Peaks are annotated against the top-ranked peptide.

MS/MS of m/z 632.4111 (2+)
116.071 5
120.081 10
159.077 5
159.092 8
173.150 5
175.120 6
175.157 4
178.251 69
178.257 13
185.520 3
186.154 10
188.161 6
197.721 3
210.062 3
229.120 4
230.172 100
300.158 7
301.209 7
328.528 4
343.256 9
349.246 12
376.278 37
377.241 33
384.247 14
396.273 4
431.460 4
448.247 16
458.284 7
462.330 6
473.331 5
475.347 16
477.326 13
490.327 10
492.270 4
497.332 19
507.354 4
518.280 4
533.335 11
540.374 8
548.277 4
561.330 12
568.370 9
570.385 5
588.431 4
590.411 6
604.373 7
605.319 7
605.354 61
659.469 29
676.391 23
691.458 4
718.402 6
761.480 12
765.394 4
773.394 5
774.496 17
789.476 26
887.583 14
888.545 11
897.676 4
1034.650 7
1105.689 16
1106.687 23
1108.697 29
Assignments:
y1: 376.278
y2: 475.347
y3: 588.431
y4: 659.469
y5: 774.496
y6: 887.583
b1: 377.241
b2: 490.327
b3: 605.354
b4: 676.391
b5: 789.476
b6: 888.545
a1: 349.246
a2: 462.330
a5: 761.480
int IDA: 300.158
F immonium: 120.081
cleaved tag: 230.172
Rank 1: (tmt)-FIDALVK(tmt) (99%)
Modified residues: a TMT 6/10/11-plex tag on the N-terminus and a TMT 6/10/11-plex tag on K7
Chemical formula: C55[13C]8H104N10[15N]2O14
Calculated monoisotopic mass: 1262.8004 Da
Explained intensity: 50%
Bond coverage: 6 of 6
Protein match: Peptidoglycan-binding LysM (Dhaf_2242, B8FSR2)
Observed mass: 1262.808 Da

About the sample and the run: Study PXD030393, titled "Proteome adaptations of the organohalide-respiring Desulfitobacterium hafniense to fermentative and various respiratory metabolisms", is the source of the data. The sample comes from Desulfitobacterium hafniense DCB-2. Experimental condition: strain: DCB-2; material: cells; extract: OFF-Gel peptide fraction; fraction: 07. Digestion enzyme: trypsin. Precursors were fragmented using HCD; instrument: Orbitrap Fusion Lumos.